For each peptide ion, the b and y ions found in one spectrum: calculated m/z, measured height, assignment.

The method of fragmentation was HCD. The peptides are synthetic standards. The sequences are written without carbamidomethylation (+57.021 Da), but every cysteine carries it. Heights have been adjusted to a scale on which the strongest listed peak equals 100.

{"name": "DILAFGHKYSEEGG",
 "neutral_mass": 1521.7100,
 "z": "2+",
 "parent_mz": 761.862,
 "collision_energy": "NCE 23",
 "peaks": [[133.061, 4, "y2"], [229.118, 79, "b2"], [262.103, 14, "y3"], [342.202, 92, "b3"], [391.146, 4, "y4"], [413.239, 67, "b4"], [478.178, 10, "y5"], [555.746, 20, "y10^2"], [560.308, 13, "b5"], [591.265, 53, "y11^2"], [617.329, 10, "b6"], [631.314, 21, "b11^2"], [641.241, 9, "y6"], [647.807, 91, "y12^2"], [695.836, 100, "b12^2"], [704.349, 27, "y13^2"], [724.346, 36, "b13^2"], [754.388, 13, "b7"], [769.336, 21, "y7"], [882.483, 13, "b8"], [906.395, 23, "y8"], [963.417, 60, "y9"], [1045.547, 14, "b9"], [1110.485, 61, "y10"], [1132.579, 8, "b10"], [1181.522, 38, "y11"], [1261.621, 11, "b11"], [1294.606, 9, "y12"]]}

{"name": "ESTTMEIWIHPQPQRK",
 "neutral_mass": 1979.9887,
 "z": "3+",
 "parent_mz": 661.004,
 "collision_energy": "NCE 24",
 "peaks": [[147.113, 11, "y1"], [217.082, 6, "b2"], [377.222, 4, "y6^2"], [445.751, 8, "y7^2"], [502.293, 9, "y8^2"], [528.325, 3, "y4"], [595.333, 47, "y9^2"], [614.787, 2, "b10^2"], [651.875, 73, "y10^2"], [716.396, 100, "y11^2"], [727.343, 2, "b12^2"], [753.437, 14, "y6"], [781.917, 73, "y12^2"], [832.440, 35, "y13^2"], [882.964, 20, "y14^2"], [890.495, 6, "y7"], [917.949, 2, "b15^2"], [926.480, 3, "y15^2"]]}

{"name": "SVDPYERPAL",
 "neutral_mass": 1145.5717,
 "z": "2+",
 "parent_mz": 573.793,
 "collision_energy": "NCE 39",
 "peaks": [[132.102, 4, "y1"], [187.108, 29, "b2"], [203.139, 2, "y2"], [300.192, 10, "y3"], [302.135, 8, "b3"], [423.229, 16, "y7^2"], [456.293, 15, "y4"], [585.336, 31, "y5"], [748.399, 52, "y6"], [845.452, 100, "y7"], [847.394, 2, "b7"], [960.479, 14, "y8"]]}

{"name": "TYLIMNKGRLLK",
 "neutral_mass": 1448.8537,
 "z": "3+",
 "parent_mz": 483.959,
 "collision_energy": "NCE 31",
 "peaks": [[147.113, 4, "y1"], [260.197, 2, "y2"], [265.118, 22, "b2"], [378.202, 5, "b3"], [414.774, 6, "y7^2"], [480.295, 27, "y8^2"], [536.837, 39, "y9^2"], [539.297, 1, "b9^2"], [586.404, 9, "y5"], [593.379, 100, "y10^2"], [674.910, 16, "y11^2"], [714.498, 4, "y6"], [828.541, 8, "y7"], [959.582, 9, "y8"], [1072.666, 1, "y9"]]}

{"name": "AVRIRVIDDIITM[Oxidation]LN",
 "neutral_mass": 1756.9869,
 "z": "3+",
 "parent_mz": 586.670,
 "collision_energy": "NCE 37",
 "peaks": [[133.061, 31, "y1"], [246.145, 8, "y2"], [327.214, 1, "b3"], [462.293, 21, "b8^2"], [519.806, 100, "b9^2"], [576.348, 63, "b10^2"], [632.890, 29, "b11^2"], [683.414, 25, "b12^2"], [756.932, 17, "b13^2"]]}

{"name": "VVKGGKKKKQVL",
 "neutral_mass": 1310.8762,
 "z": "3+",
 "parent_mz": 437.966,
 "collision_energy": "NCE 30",
 "peaks": [[132.102, 8, "y1"], [199.144, 13, "b2"], [231.170, 3, "y2"], [372.261, 5, "y6^2"], [487.324, 3, "y4"], [493.329, 21, "y9^2"], [541.364, 16, "b10^2"], [557.377, 100, "y10^2"], [590.898, 8, "b11^2"], [606.911, 41, "y11^2"], [615.419, 5, "y5"], [743.514, 2, "y6"], [985.652, 5, "y9"]]}

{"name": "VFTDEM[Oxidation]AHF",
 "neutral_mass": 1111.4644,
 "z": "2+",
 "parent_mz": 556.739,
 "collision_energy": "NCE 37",
 "peaks": [[166.086, 23, "y1"], [247.144, 29, "b2"], [303.145, 100, "y2"], [374.182, 26, "y3"], [521.218, 14, "y4"], [650.260, 18, "y5"], [765.287, 22, "y6"], [866.335, 46, "y7"], [1013.403, 11, "y8"]]}

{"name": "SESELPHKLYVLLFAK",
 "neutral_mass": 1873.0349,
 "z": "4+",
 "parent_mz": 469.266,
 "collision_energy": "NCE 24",
 "peaks": [[147.113, 4, "y1"], [217.082, 46, "b2"], [218.150, 4, "y2"], [239.655, 3, "y4^2"], [296.197, 4, "y5^2"], [304.114, 1, "b3"], [365.218, 17, "y3"], [428.559, 4, "b11^3"], [433.157, 2, "b4"], [443.608, 3, "y11^3"], [466.254, 5, "b12^3"], [478.302, 26, "y4"], [481.303, 6, "y12^3"], [524.317, 2, "y13^3"], [547.852, 2, "y9^2"], [553.327, 100, "y14^3"], [591.386, 20, "y5"], [592.801, 3, "b10^2"], [596.342, 5, "y15^3"], [616.382, 5, "y10^2"], [642.335, 4, "b11^2"], [664.908, 30, "y11^2"], [690.455, 5, "y6"], [698.877, 4, "b12^2"], [721.450, 11, "y12^2"], [853.518, 3, "y7"], [966.602, 1, "y8"]]}

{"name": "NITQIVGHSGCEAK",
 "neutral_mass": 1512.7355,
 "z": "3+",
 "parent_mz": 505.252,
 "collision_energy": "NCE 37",
 "peaks": [[147.113, 27, "y1"], [218.150, 40, "y2"], [228.134, 25, "b2"], [329.182, 12, "b3"], [347.193, 5, "y3"], [394.671, 18, "y7^2"], [423.182, 20, "y8^2"], [472.716, 22, "y9^2"], [507.223, 12, "y4"], [529.258, 10, "y10^2"], [564.245, 35, "y5"], [584.282, 8, "b11^2"], [643.812, 8, "y12^2"], [651.277, 82, "y6"], [788.336, 28, "y7"], [845.357, 100, "y8"], [944.425, 70, "y9"], [1057.510, 33, "y10"]]}

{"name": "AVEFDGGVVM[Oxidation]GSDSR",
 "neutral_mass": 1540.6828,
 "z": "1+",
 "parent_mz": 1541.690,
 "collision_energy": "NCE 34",
 "peaks": [[171.113, 2, "b2"], [175.119, 11, "y1"], [262.151, 100, "y2"], [300.155, 2, "b3"], [377.178, 4, "y3"], [464.210, 2, "y4"], [521.231, 10, "y5"], [562.251, 4, "b5"], [676.294, 8, "b7"], [775.362, 7, "b8"], [874.430, 4, "b9"], [980.447, 13, "y10"]]}

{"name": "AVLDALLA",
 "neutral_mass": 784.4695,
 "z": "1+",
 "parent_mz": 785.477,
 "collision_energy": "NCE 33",
 "peaks": [[171.113, 25, "b2"], [203.139, 8, "y2"], [284.197, 14, "b3"], [399.224, 43, "b4"], [470.261, 100, "b5"], [583.345, 43, "b6"], [696.429, 3, "b7"]]}

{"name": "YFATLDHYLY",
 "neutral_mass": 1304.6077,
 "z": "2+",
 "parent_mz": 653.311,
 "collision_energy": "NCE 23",
 "peaks": [[182.081, 37, "y1"], [295.165, 7, "y2"], [311.139, 50, "b2"], [382.176, 15, "b3"], [424.701, 1, "b7^2"], [483.224, 6, "b4"], [498.245, 2, "y8^2"], [506.232, 11, "b8^2"], [562.774, 17, "b9^2"], [571.779, 3, "y9^2"], [595.287, 3, "y4"], [596.308, 2, "b5"], [710.314, 10, "y5"], [823.398, 13, "y6"], [848.394, 5, "b7"], [924.446, 30, "y7"], [995.483, 100, "y8"], [1011.457, 19, "b8"], [1124.541, 44, "b9"], [1142.552, 12, "y9"]]}

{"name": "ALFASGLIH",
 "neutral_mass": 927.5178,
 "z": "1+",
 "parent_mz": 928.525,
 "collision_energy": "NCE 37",
 "peaks": [[156.077, 100, "y1"], [185.128, 17, "b2"], [269.161, 23, "y2"], [332.197, 19, "b3"], [403.234, 8, "b4"], [439.266, 5, "y4"], [526.298, 6, "y5"], [547.287, 14, "b6"], [597.336, 4, "y6"], [660.372, 3, "b7"]]}

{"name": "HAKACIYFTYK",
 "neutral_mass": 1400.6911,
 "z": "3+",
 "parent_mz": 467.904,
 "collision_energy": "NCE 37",
 "peaks": [[147.113, 100, "y1"], [204.621, 6, "b4^2"], [209.103, 69, "b2"], [284.637, 15, "b5^2"], [310.176, 96, "y2"], [337.198, 13, "b3"], [341.179, 12, "b6^2"], [408.235, 14, "b4"], [411.224, 61, "y3"], [422.710, 12, "b7^2"], [496.245, 2, "b8^2"], [558.292, 41, "y4"], [568.266, 25, "b5"], [681.350, 14, "b6"], [721.356, 31, "y5"], [834.440, 5, "y6"], [844.413, 9, "b7"], [991.482, 1, "b8"], [994.470, 3, "y7"], [1065.507, 4, "y8"]]}